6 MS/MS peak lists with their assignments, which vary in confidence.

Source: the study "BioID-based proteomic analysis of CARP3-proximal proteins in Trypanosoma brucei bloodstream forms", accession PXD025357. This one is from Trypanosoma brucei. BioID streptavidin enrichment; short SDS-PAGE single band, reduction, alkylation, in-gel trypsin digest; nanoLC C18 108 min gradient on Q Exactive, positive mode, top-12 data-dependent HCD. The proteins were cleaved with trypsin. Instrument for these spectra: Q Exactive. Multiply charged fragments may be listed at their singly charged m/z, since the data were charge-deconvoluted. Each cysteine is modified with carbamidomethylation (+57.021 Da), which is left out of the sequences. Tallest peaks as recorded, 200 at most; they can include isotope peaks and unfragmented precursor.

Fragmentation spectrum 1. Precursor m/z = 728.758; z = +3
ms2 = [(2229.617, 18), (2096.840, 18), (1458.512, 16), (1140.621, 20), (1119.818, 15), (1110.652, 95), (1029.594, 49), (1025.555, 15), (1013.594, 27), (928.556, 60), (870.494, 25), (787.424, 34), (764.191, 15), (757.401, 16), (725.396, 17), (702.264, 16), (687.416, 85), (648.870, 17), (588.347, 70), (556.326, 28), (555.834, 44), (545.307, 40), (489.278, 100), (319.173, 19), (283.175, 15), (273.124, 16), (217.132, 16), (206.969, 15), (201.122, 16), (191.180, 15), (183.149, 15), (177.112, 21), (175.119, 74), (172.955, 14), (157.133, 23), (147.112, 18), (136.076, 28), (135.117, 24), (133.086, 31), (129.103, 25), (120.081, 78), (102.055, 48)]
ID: KADTIIDIATLTGAIVVGLGSR (prob. 90%)
Theoretical neutral mass: 2183.2525 Da
Explained intensity: 33%
Bonds covered: 7 of 21
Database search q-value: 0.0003
Ion assignments:
175.12	y1
319.17	y3
489.28	y5
588.35	y6
687.42	y7
870.49	b8
928.56	y10
1025.56	b10-NH3

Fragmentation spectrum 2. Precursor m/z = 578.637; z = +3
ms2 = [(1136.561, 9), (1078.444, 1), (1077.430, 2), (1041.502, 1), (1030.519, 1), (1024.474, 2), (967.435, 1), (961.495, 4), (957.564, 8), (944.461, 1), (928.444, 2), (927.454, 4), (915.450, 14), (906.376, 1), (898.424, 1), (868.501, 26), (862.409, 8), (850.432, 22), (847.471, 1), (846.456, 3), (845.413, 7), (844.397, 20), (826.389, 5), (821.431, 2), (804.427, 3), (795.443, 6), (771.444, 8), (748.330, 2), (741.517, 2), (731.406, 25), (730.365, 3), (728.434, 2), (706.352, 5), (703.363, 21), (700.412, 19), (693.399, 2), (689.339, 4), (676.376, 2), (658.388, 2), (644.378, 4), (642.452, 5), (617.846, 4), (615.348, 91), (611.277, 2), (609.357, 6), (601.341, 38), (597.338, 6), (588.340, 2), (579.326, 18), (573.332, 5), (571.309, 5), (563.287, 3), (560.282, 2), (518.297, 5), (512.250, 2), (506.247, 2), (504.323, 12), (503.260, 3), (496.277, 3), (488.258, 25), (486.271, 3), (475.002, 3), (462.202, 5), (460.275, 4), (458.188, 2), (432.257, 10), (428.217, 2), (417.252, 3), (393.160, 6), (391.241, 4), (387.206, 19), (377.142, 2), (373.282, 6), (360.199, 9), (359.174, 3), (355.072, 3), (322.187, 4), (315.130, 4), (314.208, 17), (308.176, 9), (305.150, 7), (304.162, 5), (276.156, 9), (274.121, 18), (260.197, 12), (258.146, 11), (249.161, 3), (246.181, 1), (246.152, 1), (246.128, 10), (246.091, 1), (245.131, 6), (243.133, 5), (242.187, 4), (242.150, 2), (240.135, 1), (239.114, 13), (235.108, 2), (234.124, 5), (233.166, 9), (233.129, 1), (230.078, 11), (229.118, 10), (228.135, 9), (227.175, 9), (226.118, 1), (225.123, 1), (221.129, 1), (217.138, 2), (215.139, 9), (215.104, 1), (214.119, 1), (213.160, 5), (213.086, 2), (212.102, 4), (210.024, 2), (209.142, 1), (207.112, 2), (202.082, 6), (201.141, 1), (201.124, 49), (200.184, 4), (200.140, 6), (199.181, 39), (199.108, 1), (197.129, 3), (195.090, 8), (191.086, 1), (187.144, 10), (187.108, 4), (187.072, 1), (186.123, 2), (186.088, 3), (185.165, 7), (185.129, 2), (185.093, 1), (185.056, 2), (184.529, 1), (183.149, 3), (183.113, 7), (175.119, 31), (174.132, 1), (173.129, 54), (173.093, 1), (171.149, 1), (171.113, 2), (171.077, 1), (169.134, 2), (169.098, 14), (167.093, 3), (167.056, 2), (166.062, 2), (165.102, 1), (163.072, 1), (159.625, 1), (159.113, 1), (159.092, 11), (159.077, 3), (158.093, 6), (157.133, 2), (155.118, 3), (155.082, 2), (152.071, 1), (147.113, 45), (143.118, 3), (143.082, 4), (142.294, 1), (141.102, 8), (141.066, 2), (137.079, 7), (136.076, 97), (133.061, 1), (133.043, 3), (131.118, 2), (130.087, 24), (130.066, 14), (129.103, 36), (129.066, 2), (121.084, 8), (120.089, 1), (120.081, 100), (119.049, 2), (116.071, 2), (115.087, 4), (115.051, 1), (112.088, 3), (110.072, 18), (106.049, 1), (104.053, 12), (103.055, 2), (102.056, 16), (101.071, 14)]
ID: TVLFMNLANDPTIER (prob. 99%)
Theoretical neutral mass: 1732.8818 Da
Explained intensity: 30%
Bonds covered: 10 of 14
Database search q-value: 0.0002
Ion assignments:
102.06	immonium E
104.05	immonium M
112.09	immonium R-NH3
120.08	immonium F
121.08	immonium F M+1
158.09	y1-NH3
173.13	a2
174.13	a2 M+1
175.12	y1
183.11	b2-H2O
201.12	b2
304.16	y2
308.18	y5++
314.21	b3
359.17	internal-MNL
393.16	internal-FMN
417.25	y3
506.25	internal-LFMN
518.30	y4
563.29	y10-NH3++
597.34	y5-H2O
615.35	y5
689.34	b6-NH3
706.35	b6
730.37	y6
898.42	y8-NH3
915.45	y8

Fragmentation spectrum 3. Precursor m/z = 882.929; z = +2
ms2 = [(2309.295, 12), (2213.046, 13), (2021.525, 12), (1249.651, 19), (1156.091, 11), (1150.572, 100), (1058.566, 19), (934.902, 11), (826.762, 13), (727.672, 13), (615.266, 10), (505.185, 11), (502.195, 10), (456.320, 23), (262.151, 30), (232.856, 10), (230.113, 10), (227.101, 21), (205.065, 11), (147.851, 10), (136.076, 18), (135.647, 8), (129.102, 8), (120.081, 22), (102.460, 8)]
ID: GM(+15.99)APEIPEDLYCLIK (prob. 60%)
Ion assignments:
129.10	y1-H2O
136.08	immonium Y
205.07	b2
502.20	b5
1150.57	y9

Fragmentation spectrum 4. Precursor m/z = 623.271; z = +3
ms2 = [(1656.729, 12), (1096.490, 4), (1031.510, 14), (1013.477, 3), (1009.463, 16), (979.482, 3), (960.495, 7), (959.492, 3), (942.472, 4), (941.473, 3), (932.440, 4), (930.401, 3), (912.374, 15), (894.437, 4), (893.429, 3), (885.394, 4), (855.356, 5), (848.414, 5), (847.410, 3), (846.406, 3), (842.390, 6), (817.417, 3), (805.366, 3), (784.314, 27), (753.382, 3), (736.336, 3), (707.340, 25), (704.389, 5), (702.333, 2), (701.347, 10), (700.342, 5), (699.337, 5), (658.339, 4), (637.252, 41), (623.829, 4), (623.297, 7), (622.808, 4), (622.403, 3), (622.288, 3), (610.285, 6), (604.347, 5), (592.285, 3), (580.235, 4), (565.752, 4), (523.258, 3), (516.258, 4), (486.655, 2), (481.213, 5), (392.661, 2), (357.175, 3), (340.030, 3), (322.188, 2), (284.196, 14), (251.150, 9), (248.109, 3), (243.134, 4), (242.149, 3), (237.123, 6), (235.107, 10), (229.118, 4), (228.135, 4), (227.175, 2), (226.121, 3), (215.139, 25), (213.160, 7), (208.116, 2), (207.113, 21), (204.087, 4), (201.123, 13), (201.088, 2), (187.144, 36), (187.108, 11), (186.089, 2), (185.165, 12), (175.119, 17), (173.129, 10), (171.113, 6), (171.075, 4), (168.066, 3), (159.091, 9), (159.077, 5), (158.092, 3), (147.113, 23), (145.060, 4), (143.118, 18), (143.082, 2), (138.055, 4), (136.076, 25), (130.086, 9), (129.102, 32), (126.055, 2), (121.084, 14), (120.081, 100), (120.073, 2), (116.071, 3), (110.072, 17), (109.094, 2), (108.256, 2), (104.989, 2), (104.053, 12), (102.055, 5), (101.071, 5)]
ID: IHGGGTSMSGAGAFGNMCR (prob. 99%)
Theoretical neutral mass: 1866.7924 Da
Explained intensity: 33%
Bonds covered: 10 of 18
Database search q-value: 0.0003
Ion assignments:
104.05	immonium M
110.07	immonium H
120.08	immonium F
121.08	immonium F M+1
158.09	y1-NH3
175.12	y1
251.15	b2
392.66	y6++
523.26	b6
580.24	y4
592.29	b7-H2O
610.29	b7
637.25	y5
784.31	y6
855.36	y7
885.39	b10
912.37	y8

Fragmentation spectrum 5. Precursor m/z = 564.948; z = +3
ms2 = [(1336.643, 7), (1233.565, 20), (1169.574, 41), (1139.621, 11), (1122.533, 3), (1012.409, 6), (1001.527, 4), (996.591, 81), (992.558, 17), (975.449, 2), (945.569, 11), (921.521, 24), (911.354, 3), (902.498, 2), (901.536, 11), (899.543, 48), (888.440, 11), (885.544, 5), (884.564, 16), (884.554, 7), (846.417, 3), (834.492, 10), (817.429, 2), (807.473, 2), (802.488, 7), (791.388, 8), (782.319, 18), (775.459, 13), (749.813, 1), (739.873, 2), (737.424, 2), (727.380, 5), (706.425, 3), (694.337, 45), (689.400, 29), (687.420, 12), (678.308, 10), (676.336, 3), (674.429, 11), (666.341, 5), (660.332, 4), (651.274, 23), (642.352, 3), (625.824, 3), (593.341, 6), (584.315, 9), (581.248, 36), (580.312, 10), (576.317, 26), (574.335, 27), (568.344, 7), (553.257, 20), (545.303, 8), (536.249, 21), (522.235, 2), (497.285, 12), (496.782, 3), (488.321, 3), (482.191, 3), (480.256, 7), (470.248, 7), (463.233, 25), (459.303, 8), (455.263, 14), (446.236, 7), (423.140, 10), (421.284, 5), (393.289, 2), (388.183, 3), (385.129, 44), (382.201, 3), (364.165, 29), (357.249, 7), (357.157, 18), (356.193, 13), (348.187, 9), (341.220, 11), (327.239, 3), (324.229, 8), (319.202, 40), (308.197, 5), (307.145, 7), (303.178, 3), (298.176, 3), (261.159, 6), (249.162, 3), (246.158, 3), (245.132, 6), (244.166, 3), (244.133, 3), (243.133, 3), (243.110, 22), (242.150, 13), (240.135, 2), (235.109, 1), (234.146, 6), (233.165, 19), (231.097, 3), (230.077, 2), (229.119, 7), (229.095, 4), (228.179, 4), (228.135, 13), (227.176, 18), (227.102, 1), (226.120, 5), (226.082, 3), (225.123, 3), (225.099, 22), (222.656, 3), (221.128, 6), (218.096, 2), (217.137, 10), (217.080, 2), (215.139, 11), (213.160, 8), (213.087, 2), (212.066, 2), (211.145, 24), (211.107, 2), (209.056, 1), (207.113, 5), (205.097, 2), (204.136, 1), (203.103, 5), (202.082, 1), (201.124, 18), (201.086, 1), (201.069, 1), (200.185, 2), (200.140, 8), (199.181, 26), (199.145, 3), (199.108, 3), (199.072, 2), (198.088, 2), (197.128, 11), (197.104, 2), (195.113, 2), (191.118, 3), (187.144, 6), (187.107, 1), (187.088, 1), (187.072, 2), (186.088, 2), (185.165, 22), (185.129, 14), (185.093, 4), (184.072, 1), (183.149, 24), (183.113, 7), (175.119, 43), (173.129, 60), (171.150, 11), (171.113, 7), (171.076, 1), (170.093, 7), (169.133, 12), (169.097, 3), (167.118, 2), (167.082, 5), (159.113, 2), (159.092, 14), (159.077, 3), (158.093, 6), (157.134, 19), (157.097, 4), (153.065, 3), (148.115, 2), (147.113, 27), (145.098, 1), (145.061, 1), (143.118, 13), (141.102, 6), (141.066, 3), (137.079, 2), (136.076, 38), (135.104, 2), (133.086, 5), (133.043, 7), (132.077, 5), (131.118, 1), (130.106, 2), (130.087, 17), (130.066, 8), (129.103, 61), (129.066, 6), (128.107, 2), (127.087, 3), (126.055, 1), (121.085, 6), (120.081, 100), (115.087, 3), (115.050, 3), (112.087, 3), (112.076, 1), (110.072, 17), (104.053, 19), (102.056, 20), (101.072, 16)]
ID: VINQILTEMDGMNSK (prob. 90%)
Theoretical neutral mass: 1691.8222 Da
Explained intensity: 14%
Bonds covered: 11 of 14
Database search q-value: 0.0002
Ion assignments:
101.07	immonium Q
102.06	immonium E
104.05	immonium M
129.10	y1-H2O
130.09	y1-NH3
130.11	y1-H2O M+1
147.11	y1
148.12	y1 M+1
185.17	a2
213.16	b2
234.15	y2
348.19	y3
455.26	b4
536.25	y5
568.34	b5
651.27	y6
782.32	y7
911.35	y8
1012.41	y9

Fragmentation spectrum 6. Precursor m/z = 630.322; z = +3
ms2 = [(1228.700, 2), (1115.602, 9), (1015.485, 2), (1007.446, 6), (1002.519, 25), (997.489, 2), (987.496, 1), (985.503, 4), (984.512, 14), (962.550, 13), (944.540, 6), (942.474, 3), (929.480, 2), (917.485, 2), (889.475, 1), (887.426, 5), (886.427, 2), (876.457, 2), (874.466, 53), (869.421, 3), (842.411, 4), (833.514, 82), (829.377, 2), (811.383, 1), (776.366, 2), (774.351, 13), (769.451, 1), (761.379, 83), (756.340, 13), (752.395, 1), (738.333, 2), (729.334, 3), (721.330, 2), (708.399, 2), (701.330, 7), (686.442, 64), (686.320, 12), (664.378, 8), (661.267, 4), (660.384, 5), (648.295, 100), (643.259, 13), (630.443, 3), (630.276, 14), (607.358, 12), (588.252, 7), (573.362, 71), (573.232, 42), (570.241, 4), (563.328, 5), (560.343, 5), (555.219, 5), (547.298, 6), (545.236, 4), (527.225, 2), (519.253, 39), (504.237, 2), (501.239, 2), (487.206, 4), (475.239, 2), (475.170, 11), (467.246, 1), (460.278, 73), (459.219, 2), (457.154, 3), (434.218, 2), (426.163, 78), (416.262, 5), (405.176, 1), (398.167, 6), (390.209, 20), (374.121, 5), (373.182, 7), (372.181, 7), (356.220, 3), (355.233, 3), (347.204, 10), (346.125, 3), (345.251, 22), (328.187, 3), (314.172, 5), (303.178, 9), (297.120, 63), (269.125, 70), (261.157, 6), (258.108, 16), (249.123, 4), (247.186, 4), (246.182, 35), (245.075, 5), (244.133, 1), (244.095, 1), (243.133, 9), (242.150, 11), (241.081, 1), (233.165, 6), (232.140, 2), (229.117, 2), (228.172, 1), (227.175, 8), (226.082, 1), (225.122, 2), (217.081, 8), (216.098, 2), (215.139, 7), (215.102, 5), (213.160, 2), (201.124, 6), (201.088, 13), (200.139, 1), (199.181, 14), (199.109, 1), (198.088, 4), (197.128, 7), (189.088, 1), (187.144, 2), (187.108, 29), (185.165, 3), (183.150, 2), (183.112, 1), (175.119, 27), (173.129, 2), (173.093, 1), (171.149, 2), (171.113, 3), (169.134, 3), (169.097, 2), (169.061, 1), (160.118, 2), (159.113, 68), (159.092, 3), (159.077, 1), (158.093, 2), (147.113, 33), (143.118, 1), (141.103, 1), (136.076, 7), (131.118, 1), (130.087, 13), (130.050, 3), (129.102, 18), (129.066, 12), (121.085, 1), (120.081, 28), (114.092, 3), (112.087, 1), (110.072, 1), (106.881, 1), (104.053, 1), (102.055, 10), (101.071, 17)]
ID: SVTDEELLQLIEESQR (prob. 99%)
Theoretical neutral mass: 1887.9426 Da
Explained intensity: 35%
Bonds covered: 11 of 15
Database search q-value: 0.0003
Ion assignments:
101.07	immonium Q
102.06	immonium E
112.09	immonium R-NH3
158.09	y1-NH3
159.11	a2
160.12	a2 M+1
169.10	b2-H2O
175.12	y1
187.11	b2
303.18	y2
346.13	internal-TDE
355.23	internal-LLQ
356.22	internal-ELL
373.18	y3-NH3
374.12	internal-DEE
390.21	y3
475.17	internal-TDEE
487.21	internal-DEEL
501.24	y4-H2O
519.25	y4
643.26	b6-H2O
648.30	y5
661.27	b6
756.34	b7-H2O
761.38	y6
774.35	b7
869.42	b8-H2O
874.47	y7
984.51	y8-H2O
987.50	a9
997.49	b9-H2O
1002.52	y8
1015.49	b9
1115.60	y9
1228.70	y10